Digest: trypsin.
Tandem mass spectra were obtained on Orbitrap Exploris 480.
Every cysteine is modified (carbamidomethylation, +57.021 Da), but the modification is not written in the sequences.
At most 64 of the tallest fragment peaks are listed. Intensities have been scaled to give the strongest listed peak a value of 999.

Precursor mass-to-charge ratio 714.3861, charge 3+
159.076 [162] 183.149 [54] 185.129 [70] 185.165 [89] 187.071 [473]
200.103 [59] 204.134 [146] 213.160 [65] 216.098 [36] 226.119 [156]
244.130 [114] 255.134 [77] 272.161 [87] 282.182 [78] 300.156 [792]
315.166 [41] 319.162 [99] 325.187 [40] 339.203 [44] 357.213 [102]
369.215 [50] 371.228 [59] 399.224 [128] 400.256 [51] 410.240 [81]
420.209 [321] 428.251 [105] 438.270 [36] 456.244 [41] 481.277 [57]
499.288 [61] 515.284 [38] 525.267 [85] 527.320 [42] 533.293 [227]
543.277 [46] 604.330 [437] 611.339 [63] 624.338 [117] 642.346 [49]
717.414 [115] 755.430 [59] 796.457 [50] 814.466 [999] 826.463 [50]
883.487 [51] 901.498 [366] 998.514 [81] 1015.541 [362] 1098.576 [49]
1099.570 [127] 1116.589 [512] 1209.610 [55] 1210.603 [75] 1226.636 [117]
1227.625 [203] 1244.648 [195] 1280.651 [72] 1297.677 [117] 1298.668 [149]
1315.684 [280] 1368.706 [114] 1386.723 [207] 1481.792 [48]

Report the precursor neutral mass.
The m/z less the proton mass (1.00728), all multiplied by 3, is 2140.136 Da.

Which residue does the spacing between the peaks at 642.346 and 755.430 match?
A difference of 113.084 is observed; it matches leucine or isoleucine (L/I), residue mass 113.084.

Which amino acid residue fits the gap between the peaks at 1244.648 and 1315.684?
A residue mass of 71.037, that of alanine (A), matches the observed gap of 71.036.

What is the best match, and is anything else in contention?
DALVGSVLAAQTNSPIALTDGK (prob. 0.99)

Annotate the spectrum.
mz,ion
814.466,y8
300.156,b3
1116.589,y11
187.071,b2
604.330,y6
901.498,y9
1015.541,y10
420.209,y4
1315.684,y13
533.293,y5
1386.723,y14
1227.625,y12-NH3
1244.648,y12
159.076,a2
226.119,int(VGS-H2O)
1298.668,y13-NH3
204.134,y2
399.224,b4
1099.570,y11-NH3
1226.636,y12-H2O
624.338,b7-H2O
1297.677,y13-H2O
717.414,y7
244.130,int(VGS)
1368.706,y14-H2O
428.251,a5
357.213,int(LVGS)
319.162,y3
185.165,int(LV-CO)
272.161,a3
525.267,b6-H2O
998.514,y10-NH3
282.182,int(PIA)
185.129,int(AL)
213.160,int(LV)
611.339,int(PIALTD)
755.430,b8
371.228,a4
200.103,int(AQ)
883.487,y9-H2O
369.215,int(SPIA)
796.457,y8-H2O
826.463,b9
1098.576,y11-H2O
642.346,b7
1481.792,y15-H2O
543.277,b6
456.244,b5
515.284,y5-H2O
216.098,int(TN)